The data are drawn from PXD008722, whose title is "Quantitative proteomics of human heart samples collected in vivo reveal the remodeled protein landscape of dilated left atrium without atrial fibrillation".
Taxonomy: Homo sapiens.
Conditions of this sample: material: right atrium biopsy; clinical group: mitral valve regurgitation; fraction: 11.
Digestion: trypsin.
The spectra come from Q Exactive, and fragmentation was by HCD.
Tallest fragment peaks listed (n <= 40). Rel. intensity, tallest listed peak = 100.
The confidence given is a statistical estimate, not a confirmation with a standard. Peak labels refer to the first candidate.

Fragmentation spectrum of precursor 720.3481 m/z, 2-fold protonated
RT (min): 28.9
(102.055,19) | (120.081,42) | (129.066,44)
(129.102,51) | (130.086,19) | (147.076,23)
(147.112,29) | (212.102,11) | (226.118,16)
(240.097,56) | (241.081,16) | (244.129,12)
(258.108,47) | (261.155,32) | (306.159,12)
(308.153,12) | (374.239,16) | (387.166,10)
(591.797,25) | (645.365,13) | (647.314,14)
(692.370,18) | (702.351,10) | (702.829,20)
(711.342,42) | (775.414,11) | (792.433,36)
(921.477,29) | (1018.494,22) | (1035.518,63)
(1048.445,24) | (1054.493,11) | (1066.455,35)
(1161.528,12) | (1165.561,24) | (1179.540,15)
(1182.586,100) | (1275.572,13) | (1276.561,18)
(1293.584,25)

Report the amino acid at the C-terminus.
Lysine (K).

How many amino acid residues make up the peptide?
Residue count: 11.

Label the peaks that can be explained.
102.055 -> a1+, 120.081 -> immonium F, 129.102 -> y1-H2O+, 130.086 -> y1-NH3+, 147.112 -> y1+, 240.097 -> b2-H2O+, 241.081 -> b2-NH3+, 244.129 -> y2-NH3+, 258.108 -> b2+, 261.155 -> y2+, 374.239 -> y3+, 387.166 -> b3-H2O+, 591.797 -> y9++, 645.365 -> y5+, 647.314 -> y10-NH3++, 711.342 -> precursor-H2O++, 775.414 -> y6-NH3+, 792.433 -> y6+, 921.477 -> y7+, 1018.494 -> y8-NH3+, 1035.518 -> y8+, 1048.445 -> b8-H2O+, 1066.455 -> b8+, 1161.528 -> b9-H2O+, 1165.561 -> y9-NH3+, 1179.540 -> b9+, 1182.586 -> y9+, 1275.572 -> b10-H2O+, 1276.561 -> b10-NH3+, 1293.584 -> b10+

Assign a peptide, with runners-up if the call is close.
1. EQFNEFRDLNK, probability 0.99

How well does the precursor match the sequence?
The theoretical value, m/z 720.3493, yields a relative error of -1.7 ppm.

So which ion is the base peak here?
For m/z 1182.586, the assignment is y9+: the last 9 residues (FNEFRDLNK), charge 1+.